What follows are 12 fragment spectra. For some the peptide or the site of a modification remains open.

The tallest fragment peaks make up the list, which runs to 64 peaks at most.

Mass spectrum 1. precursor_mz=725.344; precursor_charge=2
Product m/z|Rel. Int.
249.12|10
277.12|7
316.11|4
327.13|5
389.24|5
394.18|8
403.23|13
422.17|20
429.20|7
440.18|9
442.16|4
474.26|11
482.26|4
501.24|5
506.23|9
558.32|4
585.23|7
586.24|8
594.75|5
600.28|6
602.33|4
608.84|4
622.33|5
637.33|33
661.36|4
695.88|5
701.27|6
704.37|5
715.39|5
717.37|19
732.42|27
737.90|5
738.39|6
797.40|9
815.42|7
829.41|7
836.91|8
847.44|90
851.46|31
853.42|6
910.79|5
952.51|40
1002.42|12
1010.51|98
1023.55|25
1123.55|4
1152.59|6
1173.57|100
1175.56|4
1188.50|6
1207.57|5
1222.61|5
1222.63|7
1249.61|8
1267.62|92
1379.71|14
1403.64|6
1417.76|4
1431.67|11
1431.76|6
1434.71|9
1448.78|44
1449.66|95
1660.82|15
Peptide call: EFYYDEK[hydroxyisobutyryl]EIK - 0.90
Explained peaks: 389.24 (y(3)); 732.42 (y(5)); 847.44 (y(6)); 1010.51 (y(7)); 1173.57 (y(8)); 277.12 (b(2)); 440.18 (b(3)); 715.39 (y(5)-NH3); 422.17 (b(3)-H2O); 585.23 (b(4)-H2O); 249.12 (a(2))

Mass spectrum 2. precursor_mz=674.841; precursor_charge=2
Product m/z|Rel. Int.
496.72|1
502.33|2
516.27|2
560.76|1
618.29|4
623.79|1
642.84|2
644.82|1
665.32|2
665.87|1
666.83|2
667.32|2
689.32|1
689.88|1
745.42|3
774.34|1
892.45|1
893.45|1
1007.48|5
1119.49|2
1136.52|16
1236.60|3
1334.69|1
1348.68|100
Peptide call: LVEDM[Oxidation]ENK[hydroxyisobutyryl]IR - 0.85 / something unlisted - 0.15
Explained peaks: 502.33 (y(3)); 745.42 (y(5)); 892.45 (y(6)); 1007.48 (y(7)); 1136.52 (y(8)); 618.29 (y(9)(2+)); 1119.49 (y(8)-NH3); 1348.68 (precursor)

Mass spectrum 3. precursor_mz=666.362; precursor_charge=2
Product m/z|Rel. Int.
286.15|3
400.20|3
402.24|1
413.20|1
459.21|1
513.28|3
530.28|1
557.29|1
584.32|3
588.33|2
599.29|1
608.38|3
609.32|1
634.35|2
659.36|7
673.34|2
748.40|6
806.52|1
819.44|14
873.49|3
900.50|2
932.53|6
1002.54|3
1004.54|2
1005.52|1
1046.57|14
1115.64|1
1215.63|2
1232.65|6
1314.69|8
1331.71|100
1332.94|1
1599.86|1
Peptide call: VWNLANC[Carbamidomethyl]K[hydroxyisobutyryl]LK - 0.85 / something unlisted - 0.15
Explained peaks: 634.35 (y(4)); 748.40 (y(5)); 819.44 (y(6)); 932.53 (y(7)); 1046.57 (y(8)); 1232.65 (y(9)); 286.15 (b(2)); 400.20 (b(3)); 513.28 (b(4)); 584.32 (b(5)); 1215.63 (y(9)-NH3); 1331.71 (precursor)

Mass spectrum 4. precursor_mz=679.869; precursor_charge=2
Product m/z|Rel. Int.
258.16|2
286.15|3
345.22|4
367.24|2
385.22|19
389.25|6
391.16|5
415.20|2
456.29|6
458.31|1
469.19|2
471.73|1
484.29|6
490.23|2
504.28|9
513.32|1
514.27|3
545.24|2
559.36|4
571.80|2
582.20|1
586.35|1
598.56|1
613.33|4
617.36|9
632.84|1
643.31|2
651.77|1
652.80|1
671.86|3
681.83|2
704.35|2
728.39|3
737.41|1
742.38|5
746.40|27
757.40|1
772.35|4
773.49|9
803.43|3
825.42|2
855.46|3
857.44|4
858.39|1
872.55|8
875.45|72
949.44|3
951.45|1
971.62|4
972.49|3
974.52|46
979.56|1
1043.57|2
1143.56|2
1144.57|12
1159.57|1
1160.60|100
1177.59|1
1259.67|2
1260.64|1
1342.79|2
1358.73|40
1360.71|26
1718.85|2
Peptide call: VVWVEEIDK[hydroxyisobutyryl]R - 0.45 / VVWVEELDK[hydroxyisobutyryl]R - 0.45
The sequence fits with Ile and with Leu.
Explained peaks (best match): 389.25 (y(2)); 504.28 (y(3)); 617.36 (y(4)); 746.40 (y(5)); 875.45 (y(6)); 974.52 (y(7)); 1160.60 (y(8)); 1259.67 (y(9)); 385.22 (b(3)); 484.29 (b(4)); 613.33 (b(5)); 742.38 (b(6)); 855.46 (b(7)); 728.39 (y(5)-H2O); 857.44 (y(6)-H2O); 1143.56 (y(8)-NH3); 571.80 (y(8)-H2O(2+)); 456.29 (a(4)); 1358.73 (precursor); 258.16 (internal VW-CO); 286.15 (internal VW); 514.27 (internal VWVE)

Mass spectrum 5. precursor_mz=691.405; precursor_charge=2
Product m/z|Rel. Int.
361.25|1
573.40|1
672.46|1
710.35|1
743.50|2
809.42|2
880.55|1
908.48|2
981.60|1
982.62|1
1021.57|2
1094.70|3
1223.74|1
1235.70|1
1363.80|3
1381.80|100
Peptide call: GTEITHAVVIK[hydroxyisobutyryl]K - 0.90
Explained peaks: 361.25 (y(2)); 573.40 (y(4)); 672.46 (y(5)); 743.50 (y(6)); 880.55 (y(7)); 981.60 (y(8)); 1094.70 (y(9)); 1223.74 (y(10)); 710.35 (b(7)); 809.42 (b(8)); 908.48 (b(9)); 1021.57 (b(10)); 1235.70 (b(11)); 1381.80 (precursor)

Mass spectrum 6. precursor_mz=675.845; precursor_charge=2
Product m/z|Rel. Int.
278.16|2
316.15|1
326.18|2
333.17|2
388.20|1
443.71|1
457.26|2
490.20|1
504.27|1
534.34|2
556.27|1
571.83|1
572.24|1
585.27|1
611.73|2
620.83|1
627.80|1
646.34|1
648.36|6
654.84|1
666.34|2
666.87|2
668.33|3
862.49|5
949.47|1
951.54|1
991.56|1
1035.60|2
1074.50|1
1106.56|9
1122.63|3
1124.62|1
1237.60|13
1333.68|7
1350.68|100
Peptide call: IMDEK[hydroxyisobutyryl]TASELK - 0.40 / something unlisted - 0.60
Explained peaks: 648.36 (y(6)); 862.49 (y(7)); 1106.56 (y(9)); 1237.60 (y(10)); 1350.68 (precursor)

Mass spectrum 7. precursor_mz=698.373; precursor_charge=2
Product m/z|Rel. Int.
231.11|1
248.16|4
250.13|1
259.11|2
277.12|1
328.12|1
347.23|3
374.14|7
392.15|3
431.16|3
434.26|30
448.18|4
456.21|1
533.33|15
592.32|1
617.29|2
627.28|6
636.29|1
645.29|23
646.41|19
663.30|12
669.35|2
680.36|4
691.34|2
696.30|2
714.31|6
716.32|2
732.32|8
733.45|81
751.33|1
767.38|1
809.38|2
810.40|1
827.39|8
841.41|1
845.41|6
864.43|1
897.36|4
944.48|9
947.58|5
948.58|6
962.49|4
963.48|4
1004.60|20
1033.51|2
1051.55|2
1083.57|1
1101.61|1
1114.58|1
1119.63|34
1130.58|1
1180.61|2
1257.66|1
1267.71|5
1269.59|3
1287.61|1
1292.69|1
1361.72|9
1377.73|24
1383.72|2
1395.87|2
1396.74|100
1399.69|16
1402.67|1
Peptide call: EFDGK[hydroxyisobutyryl]SLVSVTK - 0.90
Explained peaks: 248.16 (y(2)); 347.23 (y(3)); 434.26 (y(4)); 533.33 (y(5)); 646.41 (y(6)); 733.45 (y(7)); 947.58 (y(8)); 1004.60 (y(9)); 1119.63 (y(10)); 277.12 (b(2)); 392.15 (b(3)); 663.30 (b(5)); 962.49 (b(8)); 1101.61 (y(10)-H2O); 259.11 (b(2)-H2O); 374.14 (b(3)-H2O); 431.16 (b(4)-H2O); 645.29 (b(5)-H2O); 732.32 (b(6)-H2O); 845.41 (b(7)-H2O); 944.48 (b(8)-H2O); 1130.58 (b(10)-H2O)

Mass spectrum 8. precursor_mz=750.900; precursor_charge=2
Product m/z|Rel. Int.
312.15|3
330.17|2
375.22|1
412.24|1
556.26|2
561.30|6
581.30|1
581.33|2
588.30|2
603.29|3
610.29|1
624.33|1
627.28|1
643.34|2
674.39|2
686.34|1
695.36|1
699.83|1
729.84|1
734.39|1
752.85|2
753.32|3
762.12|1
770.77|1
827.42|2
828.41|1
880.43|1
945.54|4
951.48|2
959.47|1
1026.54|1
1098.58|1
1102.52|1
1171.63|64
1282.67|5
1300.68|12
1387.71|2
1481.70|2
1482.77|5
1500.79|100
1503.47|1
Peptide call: LSEPEGK[hydroxyisobutyryl]IWIDK - 0.90
Explained peaks: 375.22 (y(3)); 561.30 (y(4)); 674.39 (y(5)); 945.54 (y(7)); 1171.63 (y(9)); 1300.68 (y(10)); 1387.71 (y(11)); 330.17 (b(3)); 556.26 (b(5)); 827.42 (b(7)); 1282.67 (y(10)-H2O); 312.15 (b(3)-H2O); 1500.79 (precursor)

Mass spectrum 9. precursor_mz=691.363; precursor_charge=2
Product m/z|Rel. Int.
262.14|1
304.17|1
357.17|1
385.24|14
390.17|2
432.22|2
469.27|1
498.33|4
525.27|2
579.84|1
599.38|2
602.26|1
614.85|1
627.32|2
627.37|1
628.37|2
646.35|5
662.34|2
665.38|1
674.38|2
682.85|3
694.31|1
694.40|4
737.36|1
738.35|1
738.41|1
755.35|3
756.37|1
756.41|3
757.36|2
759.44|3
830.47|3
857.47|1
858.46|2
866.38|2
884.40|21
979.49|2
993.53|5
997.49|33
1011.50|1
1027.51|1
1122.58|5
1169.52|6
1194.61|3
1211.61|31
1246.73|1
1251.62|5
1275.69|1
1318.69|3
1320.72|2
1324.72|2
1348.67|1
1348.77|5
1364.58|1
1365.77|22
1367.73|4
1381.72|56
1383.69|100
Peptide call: GLK[hydroxyisobutyryl]LEETYTNK - 0.90
Explained peaks: 525.27 (y(4)); 755.35 (y(6)); 884.40 (y(7)); 997.49 (y(8)); 1211.61 (y(9)); 385.24 (b(3)); 498.33 (b(4)); 627.37 (b(5)); 756.41 (b(6)); 857.47 (b(7)); 737.36 (y(6)-H2O); 866.38 (y(7)-H2O); 979.49 (y(8)-H2O); 738.41 (b(6)-H2O); 682.85 (precursor-NH3(2+)); 1381.72 (precursor)

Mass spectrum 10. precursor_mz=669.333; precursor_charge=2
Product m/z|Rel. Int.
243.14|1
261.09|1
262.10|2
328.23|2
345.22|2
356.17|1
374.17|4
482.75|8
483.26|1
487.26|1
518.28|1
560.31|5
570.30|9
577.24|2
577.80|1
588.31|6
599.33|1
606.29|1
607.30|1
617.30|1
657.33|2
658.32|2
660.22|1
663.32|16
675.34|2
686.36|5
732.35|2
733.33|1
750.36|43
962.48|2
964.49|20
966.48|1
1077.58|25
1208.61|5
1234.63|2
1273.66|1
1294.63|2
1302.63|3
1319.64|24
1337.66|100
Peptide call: EMIK[hydroxyisobutyryl]SGM[Oxidation]NVAR - 0.90
Explained peaks: 345.22 (y(3)); 663.32 (y(6)); 750.36 (y(7)); 964.49 (y(8)); 482.75 (y(8)(2+)); 1077.58 (y(9)); 1208.61 (y(10)); 261.09 (b(2)); 374.17 (b(3)); 588.31 (b(4)); 675.34 (b(5)); 732.35 (b(6)); 599.33 (y(6)-CH4SO); 686.36 (y(7)-CH4SO); 733.33 (y(7)-NH3); 570.30 (b(4)-H2O); 657.33 (b(5)-H2O); 658.32 (b(5)-NH3); 560.31 (a(4)); 1337.66 (precursor)

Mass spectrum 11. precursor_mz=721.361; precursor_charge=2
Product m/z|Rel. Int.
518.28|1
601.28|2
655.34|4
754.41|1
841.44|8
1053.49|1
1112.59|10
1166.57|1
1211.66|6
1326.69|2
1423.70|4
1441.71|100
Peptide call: DDVGK[hydroxyisobutyryl]SVHELEK - 0.90
Explained peaks: 518.28 (y(4)); 655.34 (y(5)); 754.41 (y(6)); 841.44 (y(7)); 1112.59 (y(9)); 1211.66 (y(10)); 1326.69 (y(11)); 601.28 (b(5)); 1053.49 (b(9)); 1166.57 (b(10)); 1441.71 (precursor)

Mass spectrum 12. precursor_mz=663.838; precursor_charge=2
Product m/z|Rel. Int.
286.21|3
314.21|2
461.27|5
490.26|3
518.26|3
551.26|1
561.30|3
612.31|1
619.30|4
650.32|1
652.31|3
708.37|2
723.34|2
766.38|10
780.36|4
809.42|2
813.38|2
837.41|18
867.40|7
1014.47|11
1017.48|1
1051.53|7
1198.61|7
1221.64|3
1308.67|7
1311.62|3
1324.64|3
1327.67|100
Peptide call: GAFK[hydroxyisobutyryl]AFTGEGQK - 0.90
Explained peaks: 518.26 (y(5)); 619.30 (y(6)); 766.38 (y(7)); 837.41 (y(8)); 1051.53 (y(9)); 1198.61 (y(10)); 490.26 (b(4)); 561.30 (b(5)); 708.37 (b(6)); 809.42 (b(7))

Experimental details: The sample was prepared from Mus musculus. Proteins were cut into peptides with trypsin. MS/MS acquired on timsTOF Pro. Multiply charged fragments may be listed at their singly charged m/z, since the data were charge-deconvoluted.